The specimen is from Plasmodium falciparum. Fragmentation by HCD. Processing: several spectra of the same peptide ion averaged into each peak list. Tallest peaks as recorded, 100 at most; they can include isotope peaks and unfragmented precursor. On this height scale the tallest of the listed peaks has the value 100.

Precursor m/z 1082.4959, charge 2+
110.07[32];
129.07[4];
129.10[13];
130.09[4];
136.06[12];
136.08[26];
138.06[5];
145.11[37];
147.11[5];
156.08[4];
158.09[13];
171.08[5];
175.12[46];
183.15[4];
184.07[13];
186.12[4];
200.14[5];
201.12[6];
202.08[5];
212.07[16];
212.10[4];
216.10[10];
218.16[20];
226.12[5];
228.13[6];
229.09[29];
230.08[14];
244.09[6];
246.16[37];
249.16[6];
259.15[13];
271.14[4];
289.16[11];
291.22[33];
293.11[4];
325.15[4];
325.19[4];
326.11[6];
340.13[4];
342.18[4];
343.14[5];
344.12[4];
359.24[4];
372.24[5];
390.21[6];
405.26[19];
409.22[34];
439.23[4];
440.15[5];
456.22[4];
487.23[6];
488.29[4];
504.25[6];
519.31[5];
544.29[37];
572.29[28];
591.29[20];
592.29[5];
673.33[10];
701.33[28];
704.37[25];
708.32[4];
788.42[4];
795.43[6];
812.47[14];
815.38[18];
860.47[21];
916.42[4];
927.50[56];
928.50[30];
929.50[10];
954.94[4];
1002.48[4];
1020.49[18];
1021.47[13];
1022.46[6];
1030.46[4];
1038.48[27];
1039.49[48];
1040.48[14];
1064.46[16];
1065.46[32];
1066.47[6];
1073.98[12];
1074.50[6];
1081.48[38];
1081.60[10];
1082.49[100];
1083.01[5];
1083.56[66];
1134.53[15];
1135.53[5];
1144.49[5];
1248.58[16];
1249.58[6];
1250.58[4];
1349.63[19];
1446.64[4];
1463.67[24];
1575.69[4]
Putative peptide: [iTRAQ4plex]-TYYENTNNC[Carbamidomethyl]GVLSNTNR (prob. 99%)
Modified residues: an iTRAQ 4-plex tag on the N-terminus and carbamidomethylation on C9
Formula: C86[13C]3H138N27[15N]O33S
Share of listed intensity explained: 52%
Ion assignments: [(136.08, "imm(Y)"), (145.11, "tag ion"), (158.09, "y1-NH3"), (175.12, "y1"), (184.07, "internal-SN-H2O"), (201.12, "internal-LS"), (202.08, "internal-SN"), (216.10, "internal-NT"), (218.16, "a1"), (229.09, "internal-NN"), (244.09, "internal-EN"), (246.16, "b1"), (289.16, "y2"), (293.11, "internal-YE"), (390.21, "y3"), (409.22, "b2"), (487.23, "y4-NH3"), (504.25, "y4"), (544.29, "a3"), (572.29, "b3"), (591.29, "y5"), (592.29, "y5 13C"), (673.33, "a4"), (701.33, "b4"), (704.37, "y6"), (815.38, "b5"), (860.47, "y8"), (916.42, "b6"), (1002.48, "y9-H2O"), (1020.49, "y9"), (1030.46, "b7"), (1073.98, "precursor-NH3++"), (1074.50, "precursor-NH3++ 13C"), (1082.49, "precursor++"), (1134.53, "y10"), (1135.53, "y10 13C"), (1248.58, "y11"), (1249.58, "y11 13C"), (1250.58, "y11 13C2"), (1349.63, "y12"), (1446.64, "y13-NH3"), (1463.67, "y13"), (1575.69, "y14-NH3")]